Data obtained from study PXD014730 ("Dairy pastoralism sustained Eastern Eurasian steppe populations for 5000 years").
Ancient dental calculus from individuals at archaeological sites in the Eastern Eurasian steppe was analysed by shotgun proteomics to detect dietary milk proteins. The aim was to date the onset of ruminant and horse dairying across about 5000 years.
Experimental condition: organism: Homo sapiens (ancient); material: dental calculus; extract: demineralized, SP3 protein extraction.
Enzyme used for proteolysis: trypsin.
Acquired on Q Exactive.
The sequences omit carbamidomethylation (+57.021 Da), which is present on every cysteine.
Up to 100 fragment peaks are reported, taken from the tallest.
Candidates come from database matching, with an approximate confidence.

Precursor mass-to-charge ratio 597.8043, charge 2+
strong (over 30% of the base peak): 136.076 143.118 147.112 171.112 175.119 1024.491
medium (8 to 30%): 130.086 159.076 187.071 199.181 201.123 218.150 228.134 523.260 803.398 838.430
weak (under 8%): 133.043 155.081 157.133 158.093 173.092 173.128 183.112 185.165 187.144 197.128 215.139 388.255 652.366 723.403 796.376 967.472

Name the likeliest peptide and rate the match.
GLGEN(deam)ATYAVAK
Confidence: confident, 99%

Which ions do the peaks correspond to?
y1-NH3 (130.086); immonium Y (136.076); a2 (143.118); y1 (147.112); internal AT-H2O (155.081); internal GE-CO (159.076); b2 (171.112); internal AT (173.092); internal GE (187.071); y2-NH3 (201.123); y2 (218.150); b3 (228.134); y4 (388.255); y6 (652.366); y7 (723.403); y8 (838.430); y9 (967.472); y10 (1024.491)

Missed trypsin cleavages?
None present.

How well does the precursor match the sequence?
By calculation the m/z is 597.8037, which means an error of +1.0 ppm.